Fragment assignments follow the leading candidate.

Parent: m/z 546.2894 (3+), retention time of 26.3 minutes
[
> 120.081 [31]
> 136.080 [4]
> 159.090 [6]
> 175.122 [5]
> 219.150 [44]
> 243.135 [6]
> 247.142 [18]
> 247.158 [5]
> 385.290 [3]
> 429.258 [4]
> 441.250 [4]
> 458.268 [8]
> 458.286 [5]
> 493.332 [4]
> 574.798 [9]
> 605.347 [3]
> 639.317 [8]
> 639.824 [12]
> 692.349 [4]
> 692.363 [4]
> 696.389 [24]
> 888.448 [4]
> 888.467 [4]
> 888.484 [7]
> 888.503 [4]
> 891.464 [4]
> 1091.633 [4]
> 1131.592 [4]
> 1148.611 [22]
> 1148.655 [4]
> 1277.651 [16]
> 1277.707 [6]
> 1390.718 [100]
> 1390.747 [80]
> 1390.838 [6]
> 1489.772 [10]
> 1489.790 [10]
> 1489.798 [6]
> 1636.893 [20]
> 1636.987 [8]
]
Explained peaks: 175.122 (y_1 +R); 458.268 (y_4 +PSV); 605.347 (y_5 +F); 692.363 (y_6 +S); 1148.611 (y_10); 574.798 (y_10(2+)); 1277.651 (y_11 +E); 639.317 (y_11(2+)); 1390.718 (y_12 +L); 1489.790 (y_13 +V); 247.142 (b_2 +FV); 441.250 (y_4-NH3); 888.467 (y_8-NH3); 219.150 (a_2); 243.135 (internal-LE); 120.081 (imm F); 159.090 (imm W); 639.824 (y_11(2+) iso1)
Rank 1: FVLEGWGRSFPSVR - very high, 99%
Modifications: none
Chemical formula: C77H113N21O19
Mass error: -3.5 ppm
From protein: Non-receptor tyrosine-protein kinase TYK2 (TYK2, P29597)
Residues: 514-527
Organism: Homo sapiens
Observed mass: 1635.846 Da
Stretches of unproven order: G5-R8, P11-V13

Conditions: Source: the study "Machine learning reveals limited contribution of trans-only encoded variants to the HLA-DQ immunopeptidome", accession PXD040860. Organism of origin: Homo sapiens. HLA-DQ affinity purification with SPVL3 antibody from cell pellets, acid elution, offline C18 RP-HPLC fractionation at pH 2 (2-min fractions), with iRT peptides added; nanoLC C18 gradient, TripleTOF 5600, positive mode IDA with CID. The sample: run type: fraction series; strain: IHW09090; material: HLA-homozygous B lymphoblastoid cells; medium: RPMI with 15% fetal bovine serum and sodium pyruvate; extract: HLA-DQ-bound peptides (SPVL3 antibody affinity eluate); fraction: RP-HPLC fraction 24. Undigested sample; no protease applied. Instrument | TripleTOF 5600.